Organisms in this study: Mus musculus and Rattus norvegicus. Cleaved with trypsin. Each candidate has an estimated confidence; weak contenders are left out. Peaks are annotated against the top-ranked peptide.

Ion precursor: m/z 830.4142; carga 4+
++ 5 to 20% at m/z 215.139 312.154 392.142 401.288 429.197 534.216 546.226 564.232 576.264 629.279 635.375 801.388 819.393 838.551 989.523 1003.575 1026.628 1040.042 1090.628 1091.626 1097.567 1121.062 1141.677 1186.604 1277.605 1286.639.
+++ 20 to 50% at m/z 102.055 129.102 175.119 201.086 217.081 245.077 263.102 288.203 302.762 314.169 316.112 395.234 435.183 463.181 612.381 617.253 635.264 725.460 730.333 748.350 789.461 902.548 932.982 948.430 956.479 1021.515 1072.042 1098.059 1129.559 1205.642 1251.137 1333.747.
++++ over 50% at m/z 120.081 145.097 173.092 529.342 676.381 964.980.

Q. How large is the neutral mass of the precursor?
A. Multiplying (m/z − 1.00728) by 4 gives a neutral mass of 3317.628 Da.

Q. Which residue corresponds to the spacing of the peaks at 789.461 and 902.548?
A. The difference is 113.087, which corresponds to leucine or isoleucine (L/I), residue mass 113.084.

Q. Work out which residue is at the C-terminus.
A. Residue: arginine (R).

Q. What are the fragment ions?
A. y1 (175.119); y2 (288.203); y3 (401.288); y4 (529.342); y5 (676.381); y6 (789.461); y6(2+) (395.234); y7 (902.548); y9 (1090.628); y10 (1205.642); y11 (1333.747); y16(2+) (964.980); y17(2+) (1021.515); y18(2+) (1072.042); y19(2+) (1129.559); b2 (173.092); b4 (435.183); b5 (564.232); b6 (635.264); b7 (748.350); b8 (819.393); b9 (948.430); b12 (1277.605); y5-CH4SO (612.381); y6-CH4SO (725.460); y7-CH4SO (838.551); y9-CH4SO (1026.628); y16-CH4SO(2+) (932.982); y16-NH3(2+) (956.479); y17-CH4SO(2+) (989.523); y19-CH4SO(2+) (1097.567); y19-NH3(2+) (1121.062); b5-H2O (546.226); b6-H2O (617.253); b7-H2O (730.333); b8-H2O (801.388); a2 (145.097); internal-EA (201.086); internal-TL (215.139); internal-DT (217.081); internal-DE (245.077); internal-FD (263.102); internal-EAI (314.169); internal-DEA (316.112); internal-FDE (392.142); internal-DEAI (429.197); internal-AFDE (463.181); Imm-E (102.055); Imm-F (120.081); y9 isotope (1091.626); y19-CH4SO(2+) isotope (1098.059)

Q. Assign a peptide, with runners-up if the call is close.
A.
1) TAFDEAIAELDTLSEESYKDSTLIM[+15.9949]QLLR (confidence 0.99)

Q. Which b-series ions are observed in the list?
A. b2, b4, b5, b6, b7, b8, b9 and b12.